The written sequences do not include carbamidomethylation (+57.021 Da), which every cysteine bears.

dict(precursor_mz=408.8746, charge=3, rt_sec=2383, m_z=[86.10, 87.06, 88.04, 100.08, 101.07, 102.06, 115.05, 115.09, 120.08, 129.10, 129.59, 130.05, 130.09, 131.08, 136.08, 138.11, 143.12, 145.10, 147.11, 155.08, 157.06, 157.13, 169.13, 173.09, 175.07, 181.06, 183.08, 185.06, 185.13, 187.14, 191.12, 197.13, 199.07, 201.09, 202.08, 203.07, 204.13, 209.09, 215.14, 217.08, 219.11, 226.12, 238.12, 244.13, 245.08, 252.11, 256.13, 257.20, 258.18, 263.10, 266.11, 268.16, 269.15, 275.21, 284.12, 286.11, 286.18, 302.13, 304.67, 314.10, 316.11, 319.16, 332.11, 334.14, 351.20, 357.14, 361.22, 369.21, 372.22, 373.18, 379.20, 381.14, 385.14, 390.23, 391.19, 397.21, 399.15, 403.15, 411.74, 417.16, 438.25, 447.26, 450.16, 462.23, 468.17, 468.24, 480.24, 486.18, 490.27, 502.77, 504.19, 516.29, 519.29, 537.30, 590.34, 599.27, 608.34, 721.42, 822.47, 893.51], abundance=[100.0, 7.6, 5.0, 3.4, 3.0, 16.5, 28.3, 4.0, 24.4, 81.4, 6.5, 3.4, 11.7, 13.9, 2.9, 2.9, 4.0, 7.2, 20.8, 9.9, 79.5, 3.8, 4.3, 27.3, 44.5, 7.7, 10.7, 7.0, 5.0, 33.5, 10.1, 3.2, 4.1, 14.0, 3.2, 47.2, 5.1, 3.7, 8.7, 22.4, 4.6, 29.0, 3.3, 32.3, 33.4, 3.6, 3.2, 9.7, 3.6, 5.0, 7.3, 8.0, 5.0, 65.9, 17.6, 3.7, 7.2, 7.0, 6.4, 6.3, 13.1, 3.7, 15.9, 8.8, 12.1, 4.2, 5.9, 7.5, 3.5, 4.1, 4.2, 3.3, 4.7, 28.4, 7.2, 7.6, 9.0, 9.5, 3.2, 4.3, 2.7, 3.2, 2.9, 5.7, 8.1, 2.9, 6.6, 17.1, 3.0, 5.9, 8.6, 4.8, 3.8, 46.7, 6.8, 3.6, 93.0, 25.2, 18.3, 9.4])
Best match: SDEATIAFDKK 0.99
Theoretical neutral mass: 1223.6034 Da | Error: -1.2 ppm | Matched intensity: 77% | Protein's organism: Segatella baroniae | Observed mass: 1223.602 Da | Order not shown by the fragments: S1-D2
Annotation: 86.10 (imm(L/I)); 88.04 (imm(D)); 102.06 (imm(E)); 120.08 (imm(F)); 129.10 (y1-H2O); 129.59 (y2-NH3^2); 130.09 (y1-NH3); 138.11 (y2^2); 145.10 (int(AT-CO)); 147.11 (y1); 155.08 (int(AT-H2O)); 157.13 (int(IA-CO)); 173.09 (int(AT)); 175.07 (a2); 183.08 (int(EA-H2O)); 185.06 (b2-H2O); 185.13 (int(IA)); 187.14 (int(TI-CO)); 191.12 (int(AF-CO)); 197.13 (int(TI-H2O)); 201.09 (int(EA)); 203.07 (b2); 215.14 (int(TI)); 217.08 (int(DE-CO)); 219.11 (int(AF)); 244.13 (int(DK)); 245.08 (int(DE)); 257.20 (y2-H2O); 258.18 (y2-NH3); 263.10 (int(FD)); 268.16 (int(ATI-H2O)); 269.15 (y4^2); 275.21 (y2); 284.12 (int(EAT-H2O)); 286.18 (int(ATI)); 302.13 (int(EAT)); 304.67 (y5^2); 314.10 (b3-H2O); 316.11 (int(DEA)); 332.11 (b3); 334.14 (int(AFD)); 361.22 (y6^2); 372.22 (y3-H2O); 385.14 (b4-H2O); 390.23 (y3); 403.15 (b4); 411.74 (y7^2); 417.16 (int(DEAT)); 438.25 (y8-H2O^2); 447.26 (y8^2); 462.23 (int(AFDK)); 486.18 (b5-H2O); 502.77 (y9-H2O^2); 504.19 (b5); 519.29 (y4-H2O); 537.30 (y4); 599.27 (b6-H2O); 608.34 (y5); 721.42 (y6); 822.47 (y7); 893.51 (y8)

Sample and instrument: Biological source: Segatella baroniae B14. Sample conditions: strain: B14; material: cells; medium: M2-B. Proteins were digested with trypsin. The peptide ions were fragmented by HCD; the mass spectrometer was Q Exactive HF.